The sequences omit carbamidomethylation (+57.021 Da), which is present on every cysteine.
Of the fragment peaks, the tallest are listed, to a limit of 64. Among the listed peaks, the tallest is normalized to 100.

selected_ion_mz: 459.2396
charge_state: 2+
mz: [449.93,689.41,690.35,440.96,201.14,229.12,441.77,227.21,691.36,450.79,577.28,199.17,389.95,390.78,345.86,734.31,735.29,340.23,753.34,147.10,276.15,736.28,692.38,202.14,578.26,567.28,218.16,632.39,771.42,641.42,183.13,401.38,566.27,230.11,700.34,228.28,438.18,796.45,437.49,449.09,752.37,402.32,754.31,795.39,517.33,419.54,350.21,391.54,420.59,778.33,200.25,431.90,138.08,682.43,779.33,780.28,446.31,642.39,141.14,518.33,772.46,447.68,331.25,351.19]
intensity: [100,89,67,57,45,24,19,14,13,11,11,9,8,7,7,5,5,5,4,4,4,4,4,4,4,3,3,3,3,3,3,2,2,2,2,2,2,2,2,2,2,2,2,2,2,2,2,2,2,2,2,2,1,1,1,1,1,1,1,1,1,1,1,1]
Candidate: DLGDWIAK (very strong, 99%)
PTMs: none | Calculated monoisotopic mass: 916.4654 Da | Precursor error: -0.9 ppm | Intensity explained: 47% | Bond coverage: 4 of 7 | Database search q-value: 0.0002 | From protein: Uncharacterized protein (CHLRE_01g027150v5, A0A2K3E6J0) | Organism: Chlamydomonas reinhardtii | Order taken from the database: D1-L2, D4-I6
Fragment matches: y1+ 147.10; a2+ 201.14; y2+ 218.16; b2+ 229.12; precursor-H2O++ 449.93; y5+ 632.39; y6+ 689.41; b6+ 700.34; b7-H2O+ 753.34; b7-H2O+ iso1 754.31; b7+ 771.42; b7+ iso1 772.46

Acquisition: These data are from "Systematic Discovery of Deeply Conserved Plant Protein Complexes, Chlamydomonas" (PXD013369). Organism: Chlamydomonas reinhardtii. Sample details: run type: fraction series; strain: UTEX 2337 (cell wall-less); material: whole cells; extract: nuclear extract (CelLytic PN kit); method: size exclusion fractionation (BioSep-SEC-s4000), Orbitrap Fusion; fraction: 27. enzyme=trypsin. Fragment tolerance: 0.5 m/z.